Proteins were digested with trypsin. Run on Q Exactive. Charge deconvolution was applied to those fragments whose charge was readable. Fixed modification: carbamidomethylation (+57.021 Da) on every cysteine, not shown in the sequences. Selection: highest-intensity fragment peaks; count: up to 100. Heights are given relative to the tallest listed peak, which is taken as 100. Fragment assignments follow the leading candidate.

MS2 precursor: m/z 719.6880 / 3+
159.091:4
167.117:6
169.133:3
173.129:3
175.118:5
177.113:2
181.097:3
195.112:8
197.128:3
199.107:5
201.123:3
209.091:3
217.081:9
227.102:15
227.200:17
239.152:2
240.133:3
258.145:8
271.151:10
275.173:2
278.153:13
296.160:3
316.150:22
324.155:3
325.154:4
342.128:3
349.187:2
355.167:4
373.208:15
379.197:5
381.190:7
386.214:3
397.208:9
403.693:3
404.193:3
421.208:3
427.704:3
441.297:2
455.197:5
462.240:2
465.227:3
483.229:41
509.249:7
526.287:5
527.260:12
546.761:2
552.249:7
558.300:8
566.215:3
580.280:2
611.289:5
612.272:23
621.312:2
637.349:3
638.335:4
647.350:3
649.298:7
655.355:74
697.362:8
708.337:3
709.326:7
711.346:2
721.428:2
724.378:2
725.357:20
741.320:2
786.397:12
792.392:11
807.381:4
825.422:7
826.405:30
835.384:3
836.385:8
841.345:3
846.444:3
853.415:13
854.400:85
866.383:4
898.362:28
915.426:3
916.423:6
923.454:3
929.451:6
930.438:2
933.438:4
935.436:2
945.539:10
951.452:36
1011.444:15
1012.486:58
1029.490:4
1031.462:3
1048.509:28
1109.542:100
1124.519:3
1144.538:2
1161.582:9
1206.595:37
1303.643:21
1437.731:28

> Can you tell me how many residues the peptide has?
19 amino acid residues.

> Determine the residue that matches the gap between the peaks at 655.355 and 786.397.
The observed gap, 131.042, agrees with the residue mass of methionine (M), 131.040.

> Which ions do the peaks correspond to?
ion	m/z
y2 +QK	275.173
y4 +PW	558.300
y5 +P	655.355
y6 +M	786.397
y8 +PE	1012.486
y9 +P	1109.542
y10 +P	1206.595
y11 +P	1303.643
b3 +GGR	271.151
b5 +PN[Deamidated]	483.229
b6 +E	612.272
b7 +I	725.357
b8 +E	854.400
b8++	427.704
b9 +P	951.452
b10 +P	1048.509
y2-NH3	258.145
y5-NH3	638.335
y9-NH3++	546.761
y16-NH3++	935.436
b7-NH3	708.337
b8-H2O	836.385
b9-H2O	933.438
a7	697.362
a8	826.405
a9	923.454
internal PP-CO	167.117
internal PP	195.112
internal EP-CO	199.107
internal EP-H2O	209.091
internal EP	227.102
internal EPP	324.155
internal PN[Deamidated]E	342.128
internal PPW	381.190
internal EPPP	421.208
internal PPEM	455.197
internal PPWQ	509.249
internal PPPEM	552.249
internal PPPPEM	649.298
immonium W	159.091

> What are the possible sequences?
{"GGRPN[Deamidated]EIEPPPPEMPPWQK": "confident, 98%"}